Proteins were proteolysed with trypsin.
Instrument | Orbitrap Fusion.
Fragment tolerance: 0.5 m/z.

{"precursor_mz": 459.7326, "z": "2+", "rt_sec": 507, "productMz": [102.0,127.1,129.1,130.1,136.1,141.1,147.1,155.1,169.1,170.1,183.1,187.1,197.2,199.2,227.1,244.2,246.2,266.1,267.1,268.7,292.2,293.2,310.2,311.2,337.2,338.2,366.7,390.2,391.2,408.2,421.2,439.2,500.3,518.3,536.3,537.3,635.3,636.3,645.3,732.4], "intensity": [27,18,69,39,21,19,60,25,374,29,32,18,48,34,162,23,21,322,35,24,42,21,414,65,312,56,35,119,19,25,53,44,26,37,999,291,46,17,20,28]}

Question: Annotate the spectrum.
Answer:
- y1 +K, 147.1
- y2 +Y, 310.2
- y3 +E, 439.2
- y4 +P, 536.3
- y4++, 268.7
- y5 +V, 635.3
- y6 +P, 732.4
- y6++, 366.7
- b2 +EG, 187.1
- y1-H2O, 129.1
- y2-H2O, 292.2
- y3-H2O, 421.2
- y4-H2O, 518.3
- b2-H2O, 169.1
- b3-H2O, 266.1
- a1, 102.0
- Imm-Y, 136.1
- y4 iso1, 537.3
- y5 iso1, 636.3

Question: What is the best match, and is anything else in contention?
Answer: EGPVPEYK, 99%

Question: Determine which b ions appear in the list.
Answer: b2.

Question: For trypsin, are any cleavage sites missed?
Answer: There are none.